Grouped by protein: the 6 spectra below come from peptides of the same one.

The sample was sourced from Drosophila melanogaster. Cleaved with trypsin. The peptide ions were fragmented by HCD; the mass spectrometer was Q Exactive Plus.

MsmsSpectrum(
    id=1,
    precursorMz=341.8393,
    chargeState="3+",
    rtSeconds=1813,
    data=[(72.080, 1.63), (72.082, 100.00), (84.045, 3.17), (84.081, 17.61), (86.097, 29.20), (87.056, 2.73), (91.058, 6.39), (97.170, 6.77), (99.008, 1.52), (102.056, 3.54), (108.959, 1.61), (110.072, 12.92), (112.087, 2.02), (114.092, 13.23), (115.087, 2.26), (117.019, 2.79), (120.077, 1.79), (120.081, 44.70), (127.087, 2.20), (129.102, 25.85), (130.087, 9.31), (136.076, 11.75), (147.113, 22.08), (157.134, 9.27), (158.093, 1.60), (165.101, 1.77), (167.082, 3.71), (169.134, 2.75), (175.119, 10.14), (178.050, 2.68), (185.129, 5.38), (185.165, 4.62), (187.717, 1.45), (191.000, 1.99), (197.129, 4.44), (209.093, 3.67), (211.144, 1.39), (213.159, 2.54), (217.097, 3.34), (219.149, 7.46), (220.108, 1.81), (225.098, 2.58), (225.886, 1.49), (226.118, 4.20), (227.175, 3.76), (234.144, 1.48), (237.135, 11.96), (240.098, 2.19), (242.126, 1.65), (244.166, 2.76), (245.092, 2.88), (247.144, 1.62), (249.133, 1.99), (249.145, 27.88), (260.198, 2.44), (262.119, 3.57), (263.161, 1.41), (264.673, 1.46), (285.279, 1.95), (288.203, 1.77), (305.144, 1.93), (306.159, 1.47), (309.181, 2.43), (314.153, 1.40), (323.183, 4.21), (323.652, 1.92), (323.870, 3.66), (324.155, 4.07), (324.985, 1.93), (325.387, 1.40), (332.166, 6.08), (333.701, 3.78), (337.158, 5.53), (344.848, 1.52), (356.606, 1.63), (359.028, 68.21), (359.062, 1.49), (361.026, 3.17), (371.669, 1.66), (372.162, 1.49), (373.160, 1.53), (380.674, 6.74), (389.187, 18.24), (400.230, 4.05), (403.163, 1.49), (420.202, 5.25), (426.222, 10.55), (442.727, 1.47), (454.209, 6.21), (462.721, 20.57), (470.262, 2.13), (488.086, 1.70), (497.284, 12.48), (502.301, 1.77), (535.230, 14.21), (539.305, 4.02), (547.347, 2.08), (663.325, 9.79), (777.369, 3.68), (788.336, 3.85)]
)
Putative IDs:
  VFNKDNMR (confidence 99%)
Labelled peaks:
| m/z | ion |
|---|---|
| 72.082 | immonium V |
| 84.081 | immonium K-NH3 |
| 87.056 | immonium N |
| 112.087 | immonium R-NH3 |
| 120.081 | immonium F |
| 158.093 | y1-NH3 |
| 175.119 | y1 |
| 219.149 | a2 |
| 247.144 | b2 |
| 306.159 | y2 |
| 323.652 | y5-NH3^2+ |
| 332.166 | y5^2+ |
| 380.674 | y6-NH3^2+ |
| 389.187 | y6^2+ |
| 420.202 | y3 |
| 454.209 | y7-NH3^2+ |
| 462.721 | y7^2+ |
| 535.230 | y4 |
| 663.325 | y5 |
| 777.369 | y6 |

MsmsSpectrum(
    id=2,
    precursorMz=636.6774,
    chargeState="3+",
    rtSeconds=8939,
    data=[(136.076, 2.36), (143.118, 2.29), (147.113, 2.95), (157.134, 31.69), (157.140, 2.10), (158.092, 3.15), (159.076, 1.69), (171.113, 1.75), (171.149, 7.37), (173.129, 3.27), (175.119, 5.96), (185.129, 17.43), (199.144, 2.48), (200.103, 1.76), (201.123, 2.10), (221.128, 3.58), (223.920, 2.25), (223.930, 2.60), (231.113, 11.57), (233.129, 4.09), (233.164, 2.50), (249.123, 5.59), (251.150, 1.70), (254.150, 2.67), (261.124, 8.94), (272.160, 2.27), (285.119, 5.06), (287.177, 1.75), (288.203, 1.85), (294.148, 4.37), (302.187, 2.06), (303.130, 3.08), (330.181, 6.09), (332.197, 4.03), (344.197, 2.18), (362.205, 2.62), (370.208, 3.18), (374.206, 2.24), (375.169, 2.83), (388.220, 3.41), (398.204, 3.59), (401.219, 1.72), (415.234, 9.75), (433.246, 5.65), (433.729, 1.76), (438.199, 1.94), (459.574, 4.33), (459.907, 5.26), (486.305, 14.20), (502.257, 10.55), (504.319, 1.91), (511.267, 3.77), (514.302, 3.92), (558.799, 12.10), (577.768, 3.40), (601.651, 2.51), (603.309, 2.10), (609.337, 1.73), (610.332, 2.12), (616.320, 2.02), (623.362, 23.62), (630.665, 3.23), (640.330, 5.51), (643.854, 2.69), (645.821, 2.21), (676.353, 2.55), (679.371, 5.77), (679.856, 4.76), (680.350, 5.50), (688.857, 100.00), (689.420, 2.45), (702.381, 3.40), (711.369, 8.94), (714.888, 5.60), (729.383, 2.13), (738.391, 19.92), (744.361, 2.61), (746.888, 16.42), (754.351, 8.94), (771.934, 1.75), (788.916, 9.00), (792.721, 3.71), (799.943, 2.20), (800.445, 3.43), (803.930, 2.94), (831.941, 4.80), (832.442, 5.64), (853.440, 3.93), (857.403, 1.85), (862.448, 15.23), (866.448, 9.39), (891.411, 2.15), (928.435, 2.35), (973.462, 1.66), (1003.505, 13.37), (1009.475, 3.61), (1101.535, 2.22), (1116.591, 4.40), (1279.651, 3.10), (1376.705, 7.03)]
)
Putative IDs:
  ALFTVPYLHQDHPTLR (confidence 99%)
Labelled peaks:
| m/z | ion |
|---|---|
| 136.076 | immonium Y |
| 157.134 | a2 |
| 158.092 | y1-NH3 |
| 173.129 | TV-CO internal |
| 175.119 | y1 |
| 185.129 | b2 |
| 201.123 | TV internal |
| 221.128 | FT-CO internal |
| 231.113 | FT-H2O internal |
| 233.129 | PY-CO internal |
| 249.123 | FT internal |
| 251.150 | LH internal |
| 261.124 | PY internal |
| 288.203 | y2 |
| 332.197 | b3 |
| 344.197 | LFT-H2O internal |
| 362.205 | LFT internal |
| 374.206 | PYL internal |
| 415.234 | b4-H2O |
| 433.246 | b4 |
| 433.729 | y7^2+ |
| 486.305 | y4 |
| 502.257 | y8^2+ |
| 511.267 | PYLH internal |
| 514.302 | b5-H2O |
| 558.799 | y9^2+ |
| 623.362 | y5 |
| 640.330 | y10^2+ |
| 679.856 | y11-H2O^2+ |
| 680.350 | y11-NH3^2+ |
| 688.857 | y11^2+ |
| 729.383 | y12-H2O^2+ |
| 738.391 | y6 |
| 754.351 | PYLHQD internal |
| 788.916 | y13^2+ |
| 853.440 | y14-H2O^2+ |
| 862.448 | y14^2+ |
| 866.448 | y7 |
| 1003.505 | y8 |
| 1116.591 | y9 |
| 1279.651 | y10 |
| 1376.705 | y11 |

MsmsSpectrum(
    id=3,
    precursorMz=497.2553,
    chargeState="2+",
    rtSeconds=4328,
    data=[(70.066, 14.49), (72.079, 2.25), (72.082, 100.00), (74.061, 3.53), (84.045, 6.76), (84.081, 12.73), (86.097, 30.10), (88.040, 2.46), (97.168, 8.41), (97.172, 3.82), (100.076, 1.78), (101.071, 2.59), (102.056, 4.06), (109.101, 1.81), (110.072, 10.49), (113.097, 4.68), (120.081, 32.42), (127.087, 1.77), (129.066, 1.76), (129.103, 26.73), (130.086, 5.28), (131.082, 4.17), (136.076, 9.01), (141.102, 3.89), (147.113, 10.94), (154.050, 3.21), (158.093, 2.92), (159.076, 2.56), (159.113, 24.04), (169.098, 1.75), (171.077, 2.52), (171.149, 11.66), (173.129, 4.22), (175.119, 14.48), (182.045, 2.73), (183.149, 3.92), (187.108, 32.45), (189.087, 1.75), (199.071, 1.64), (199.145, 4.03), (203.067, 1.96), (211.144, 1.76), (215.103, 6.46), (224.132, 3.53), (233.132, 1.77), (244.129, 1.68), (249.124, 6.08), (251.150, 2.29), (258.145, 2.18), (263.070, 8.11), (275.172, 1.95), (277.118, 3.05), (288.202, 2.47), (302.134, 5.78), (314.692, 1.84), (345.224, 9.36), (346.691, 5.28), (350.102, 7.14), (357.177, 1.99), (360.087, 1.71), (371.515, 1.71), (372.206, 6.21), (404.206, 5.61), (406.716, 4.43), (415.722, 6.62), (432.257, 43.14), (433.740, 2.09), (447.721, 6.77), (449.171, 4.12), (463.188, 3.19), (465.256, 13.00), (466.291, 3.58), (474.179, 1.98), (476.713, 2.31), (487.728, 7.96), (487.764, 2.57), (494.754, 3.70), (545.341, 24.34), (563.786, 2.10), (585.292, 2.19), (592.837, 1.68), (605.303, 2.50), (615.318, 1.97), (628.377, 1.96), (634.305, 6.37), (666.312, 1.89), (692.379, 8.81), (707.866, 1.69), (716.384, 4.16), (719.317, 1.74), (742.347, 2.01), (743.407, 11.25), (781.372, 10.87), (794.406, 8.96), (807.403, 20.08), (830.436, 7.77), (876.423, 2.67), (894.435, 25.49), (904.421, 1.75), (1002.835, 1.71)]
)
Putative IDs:
  VSDM[+15.9949]ISGLR (confidence 99%)
Labelled peaks:
| m/z | ion |
|---|---|
| 72.082 | immonium V |
| 86.097 | immonium L/I |
| 88.040 | immonium D |
| 158.093 | y1-NH3 |
| 159.113 | a2 |
| 169.098 | b2-H2O |
| 175.119 | y1 |
| 187.108 | b2 |
| 203.067 | SD internal |
| 258.145 | ISG internal |
| 263.070 | DM[+15.9949] internal |
| 288.202 | y2 |
| 302.134 | b3 |
| 314.692 | y6-CH4SO^2+ |
| 345.224 | y3 |
| 346.691 | y6^2+ |
| 350.102 | SDM[+15.9949] internal |
| 372.206 | y7-CH4SO^2+ |
| 404.206 | y7^2+ |
| 415.722 | y8-CH4SO^2+ |
| 432.257 | y4 |
| 447.721 | y8^2+ |
| 449.171 | b4 |
| 463.188 | SDM[+15.9949]I internal |
| 465.256 | precursor-CH4SO^2+ |
| 545.341 | y5 |
| 585.292 | b6-CH4SO |
| 628.377 | y6-CH4SO |
| 692.379 | y6 |
| 743.407 | y7-CH4SO |
| 807.403 | y7 |
| 830.436 | y8-CH4SO |
| 876.423 | y8-H2O |
| 894.435 | y8 |

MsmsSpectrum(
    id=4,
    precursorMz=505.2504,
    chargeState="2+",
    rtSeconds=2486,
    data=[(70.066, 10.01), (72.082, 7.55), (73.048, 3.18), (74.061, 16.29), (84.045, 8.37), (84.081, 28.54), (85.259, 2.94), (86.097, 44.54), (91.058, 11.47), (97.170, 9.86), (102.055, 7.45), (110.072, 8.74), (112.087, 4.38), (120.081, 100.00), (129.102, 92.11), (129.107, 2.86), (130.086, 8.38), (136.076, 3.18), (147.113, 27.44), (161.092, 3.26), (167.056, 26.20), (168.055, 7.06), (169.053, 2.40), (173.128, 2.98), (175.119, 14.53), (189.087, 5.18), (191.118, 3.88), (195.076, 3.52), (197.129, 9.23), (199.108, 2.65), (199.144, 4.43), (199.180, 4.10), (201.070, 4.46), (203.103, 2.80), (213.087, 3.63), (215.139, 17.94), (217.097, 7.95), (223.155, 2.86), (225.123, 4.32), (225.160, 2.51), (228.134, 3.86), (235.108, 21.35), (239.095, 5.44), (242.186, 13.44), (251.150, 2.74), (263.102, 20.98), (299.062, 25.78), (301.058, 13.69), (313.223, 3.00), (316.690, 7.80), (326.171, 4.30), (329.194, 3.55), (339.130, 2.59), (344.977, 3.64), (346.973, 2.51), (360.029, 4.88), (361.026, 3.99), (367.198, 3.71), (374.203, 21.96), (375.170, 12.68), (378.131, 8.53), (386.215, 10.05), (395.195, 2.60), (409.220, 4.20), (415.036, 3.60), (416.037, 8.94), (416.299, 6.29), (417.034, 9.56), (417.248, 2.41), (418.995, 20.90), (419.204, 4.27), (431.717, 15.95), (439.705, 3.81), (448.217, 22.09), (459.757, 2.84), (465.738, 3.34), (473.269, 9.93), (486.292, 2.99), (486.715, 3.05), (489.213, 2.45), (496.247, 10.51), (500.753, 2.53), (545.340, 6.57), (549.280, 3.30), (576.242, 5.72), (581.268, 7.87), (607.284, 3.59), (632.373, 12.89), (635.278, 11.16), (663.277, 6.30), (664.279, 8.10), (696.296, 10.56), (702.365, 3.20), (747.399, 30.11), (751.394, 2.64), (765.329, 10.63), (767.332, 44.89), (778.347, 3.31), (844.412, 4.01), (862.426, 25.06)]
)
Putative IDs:
  FDDSERLK (confidence 99%)
Labelled peaks:
| m/z | ion |
|---|---|
| 84.045 | immonium E-H2O |
| 84.081 | immonium K-NH3 |
| 86.097 | immonium L/I |
| 102.055 | immonium E |
| 112.087 | immonium R-NH3 |
| 120.081 | immonium F |
| 129.102 | y1-H2O |
| 130.086 | y1-NH3 |
| 147.113 | y1 |
| 235.108 | a2 |
| 263.102 | b2 |
| 316.690 | y5^2+ |
| 374.203 | y6^2+ |
| 378.131 | b3 |
| 416.299 | y3 |
| 431.717 | y7^2+ |
| 496.247 | precursor-H2O^2+ |
| 545.340 | y4 |
| 632.373 | y5 |
| 747.399 | y6 |
| 844.412 | y7-H2O |
| 862.426 | y7 |
Probably co-isolated: LKADGDSFR, 2+, precursor 504.76. Ions: y1 175.119, b2 242.186, b3 313.223, y3 409.220, y5 581.268, y6 696.296, y7 767.332

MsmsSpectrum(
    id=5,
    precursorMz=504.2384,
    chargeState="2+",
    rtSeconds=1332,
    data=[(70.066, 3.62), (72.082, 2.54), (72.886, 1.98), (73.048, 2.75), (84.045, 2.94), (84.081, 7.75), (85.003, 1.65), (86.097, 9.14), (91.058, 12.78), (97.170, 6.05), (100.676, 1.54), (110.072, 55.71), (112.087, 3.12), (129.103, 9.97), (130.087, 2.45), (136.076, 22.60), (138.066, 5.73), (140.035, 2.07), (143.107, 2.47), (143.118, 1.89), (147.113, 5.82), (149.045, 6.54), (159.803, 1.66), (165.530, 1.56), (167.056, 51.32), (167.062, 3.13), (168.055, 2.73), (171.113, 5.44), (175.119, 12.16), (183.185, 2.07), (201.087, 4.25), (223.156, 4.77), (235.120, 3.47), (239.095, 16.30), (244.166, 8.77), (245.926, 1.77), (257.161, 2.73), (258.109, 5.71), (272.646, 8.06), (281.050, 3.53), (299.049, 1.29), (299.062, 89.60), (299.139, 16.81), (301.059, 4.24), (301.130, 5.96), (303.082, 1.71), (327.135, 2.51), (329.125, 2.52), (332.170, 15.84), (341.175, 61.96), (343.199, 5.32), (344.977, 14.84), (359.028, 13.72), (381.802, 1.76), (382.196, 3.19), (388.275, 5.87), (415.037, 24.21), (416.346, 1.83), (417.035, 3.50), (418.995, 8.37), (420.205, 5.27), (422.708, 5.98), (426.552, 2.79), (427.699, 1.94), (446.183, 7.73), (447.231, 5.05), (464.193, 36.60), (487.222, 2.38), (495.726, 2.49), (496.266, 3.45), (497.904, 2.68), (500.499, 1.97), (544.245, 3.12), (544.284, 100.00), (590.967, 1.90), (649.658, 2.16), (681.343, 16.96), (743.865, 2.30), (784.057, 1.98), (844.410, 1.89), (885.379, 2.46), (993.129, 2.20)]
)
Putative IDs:
  YYHPSNAR (confidence 99%)
Labelled peaks:
| m/z | ion |
|---|---|
| 70.066 | immonium P |
| 110.072 | immonium H |
| 112.087 | immonium R-NH3 |
| 136.076 | immonium Y |
| 175.119 | y1 |
| 235.120 | HP internal |
| 272.646 | y5^2+ |
| 299.139 | a2 |
| 301.130 | YH internal |
| 327.135 | b2 |
| 332.170 | y6-H2O^2+ |
| 341.175 | y6^2+ |
| 422.708 | y7^2+ |
| 446.183 | b3-H2O |
| 447.231 | y4 |
| 464.193 | b3 |
| 495.726 | precursor-NH3^2+ |
| 544.284 | y5 |
| 681.343 | y6 |
| 844.410 | y7 |

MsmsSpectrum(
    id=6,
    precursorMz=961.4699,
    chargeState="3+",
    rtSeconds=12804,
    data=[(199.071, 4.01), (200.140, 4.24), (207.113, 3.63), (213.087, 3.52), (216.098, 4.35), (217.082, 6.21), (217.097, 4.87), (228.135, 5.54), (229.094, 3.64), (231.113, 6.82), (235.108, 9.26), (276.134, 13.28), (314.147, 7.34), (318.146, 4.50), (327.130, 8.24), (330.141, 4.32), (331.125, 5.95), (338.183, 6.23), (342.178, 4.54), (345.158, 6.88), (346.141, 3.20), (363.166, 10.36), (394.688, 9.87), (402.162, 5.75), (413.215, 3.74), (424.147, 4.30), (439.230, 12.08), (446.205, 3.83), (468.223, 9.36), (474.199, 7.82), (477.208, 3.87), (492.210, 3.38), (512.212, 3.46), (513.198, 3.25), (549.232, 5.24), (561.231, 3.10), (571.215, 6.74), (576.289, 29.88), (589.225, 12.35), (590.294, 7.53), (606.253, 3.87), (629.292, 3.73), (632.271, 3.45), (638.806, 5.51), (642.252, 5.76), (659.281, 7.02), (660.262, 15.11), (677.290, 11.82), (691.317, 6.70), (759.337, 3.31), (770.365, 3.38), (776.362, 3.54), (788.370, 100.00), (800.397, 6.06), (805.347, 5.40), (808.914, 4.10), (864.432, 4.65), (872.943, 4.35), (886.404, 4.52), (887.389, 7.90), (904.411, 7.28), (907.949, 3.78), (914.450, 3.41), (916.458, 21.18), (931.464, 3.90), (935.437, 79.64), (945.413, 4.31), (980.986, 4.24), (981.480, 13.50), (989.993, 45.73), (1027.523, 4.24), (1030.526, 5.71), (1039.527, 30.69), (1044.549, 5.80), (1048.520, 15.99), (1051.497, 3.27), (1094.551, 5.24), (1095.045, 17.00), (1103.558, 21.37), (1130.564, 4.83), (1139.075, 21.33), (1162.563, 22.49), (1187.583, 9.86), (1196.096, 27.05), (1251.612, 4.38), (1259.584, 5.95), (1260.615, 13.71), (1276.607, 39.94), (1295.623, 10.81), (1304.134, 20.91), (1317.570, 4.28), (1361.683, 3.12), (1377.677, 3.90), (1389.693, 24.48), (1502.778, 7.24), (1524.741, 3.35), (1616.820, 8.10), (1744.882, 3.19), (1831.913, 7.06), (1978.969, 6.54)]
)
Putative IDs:
  GAFSENAQVFSQNLLNNIFPDHTYR (confidence 99%)
Labelled peaks:
| m/z | ion |
|---|---|
| 199.071 | SE-H2O internal |
| 200.140 | QV-CO internal |
| 207.113 | FS-CO internal |
| 213.087 | PD internal |
| 216.098 | SQ internal |
| 217.082 | SE internal |
| 217.097 | FS-H2O internal |
| 228.135 | QV internal |
| 229.094 | NN internal |
| 235.108 | FS internal |
| 276.134 | b3 |
| 314.147 | NAQ internal |
| 330.141 | SQN internal |
| 331.125 | SEN internal |
| 338.183 | y2 |
| 342.178 | LNN internal |
| 345.158 | b4-H2O |
| 363.166 | b4 |
| 394.688 | y6^2+ |
| 402.162 | SENA internal |
| 413.215 | NAQV internal |
| 439.230 | y3 |
| 468.223 | y7^2+ |
| 474.199 | b5-H2O |
| 477.208 | FSQN internal |
| 492.210 | b5 |
| 576.289 | y4 |
| 589.225 | b6-NH3 |
| 606.253 | b6 |
| 638.806 | y10^2+ |
| 659.281 | b7-H2O |
| 660.262 | b7-NH3 |
| 677.290 | b7 |
| 691.317 | y5 |
| 770.365 | y6-H2O |
| 788.370 | y6 |
| 800.397 | y13-NH3^2+ |
| 805.347 | b8 |
| 808.914 | y13^2+ |
| 864.432 | y14-NH3^2+ |
| 872.943 | y14^2+ |
| 886.404 | b9-H2O |
| 887.389 | b9-NH3 |
| 904.411 | b9 |
| 907.949 | y15-NH3^2+ |
| 916.458 | y15^2+ |
| 935.437 | y7 |
| 980.986 | y16-H2O^2+ |
| 981.480 | y16-NH3^2+ |
| 989.993 | y16^2+ |
| 1039.527 | y17^2+ |
| 1048.520 | y8 |
| 1094.551 | y18-H2O^2+ |
| 1095.045 | y18-NH3^2+ |
| 1103.558 | y18^2+ |
| 1130.564 | y19-NH3^2+ |
| 1139.075 | y19^2+ |
| 1162.563 | y9 |
| 1187.583 | y20-NH3^2+ |
| 1196.096 | y20^2+ |
| 1251.612 | y21-H2O^2+ |
| 1259.584 | y10-NH3 |
| 1260.615 | y21^2+ |
| 1276.607 | y10 |
| 1295.623 | y22-NH3^2+ |
| 1304.134 | y22^2+ |
| 1377.677 | y23^2+ |
| 1389.693 | y11 |
| 1502.778 | y12 |
| 1616.820 | y13 |
| 1744.882 | y14 |
| 1831.913 | y15 |
| 1978.969 | y16 |

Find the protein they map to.
Presequence protease, mitochondrial (CG3107, Q9V9E3).

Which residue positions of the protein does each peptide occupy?
GAFSENAQVFSQNLLNNIFPDHTYR (232-256), YYHPSNAR (281-288), VSDMISGLR (492-500), FDDSERLK (717-724), VFNKDNMR (796-803), ALFTVPYLHQDHPTLR (861-876).

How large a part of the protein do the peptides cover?
74 of its 1034 residues (7%).